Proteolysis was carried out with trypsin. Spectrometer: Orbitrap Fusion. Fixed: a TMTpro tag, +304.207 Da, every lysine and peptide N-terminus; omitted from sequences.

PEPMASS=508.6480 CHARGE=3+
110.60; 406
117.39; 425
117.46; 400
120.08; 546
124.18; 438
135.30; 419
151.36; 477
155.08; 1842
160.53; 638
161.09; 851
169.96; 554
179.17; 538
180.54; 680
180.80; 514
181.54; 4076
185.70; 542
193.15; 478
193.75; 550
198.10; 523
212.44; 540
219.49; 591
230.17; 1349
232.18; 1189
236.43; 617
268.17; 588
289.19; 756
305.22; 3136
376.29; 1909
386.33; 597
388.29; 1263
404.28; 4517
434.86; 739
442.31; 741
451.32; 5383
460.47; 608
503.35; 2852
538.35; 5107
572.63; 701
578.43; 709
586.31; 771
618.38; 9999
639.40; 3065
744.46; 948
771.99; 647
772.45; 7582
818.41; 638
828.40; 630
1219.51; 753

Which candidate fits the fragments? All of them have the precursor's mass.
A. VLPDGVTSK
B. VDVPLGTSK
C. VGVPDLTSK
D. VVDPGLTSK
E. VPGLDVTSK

D fits best. b and y ion matches: 4 for A, 5 for B, 5 for C, 7 for D and 4 for E.

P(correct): 99%
Fragment matches: [(155.08, "int PG"), (268.17, "int PGL"), (305.22, "intact tag"), (376.29, "a1"), (404.28, "b1"), (451.32, "y1"), (503.35, "b2"), (538.35, "y2"), (618.38, "b3"), (639.40, "y3"), (744.46, "a5"), (772.45, "b5")]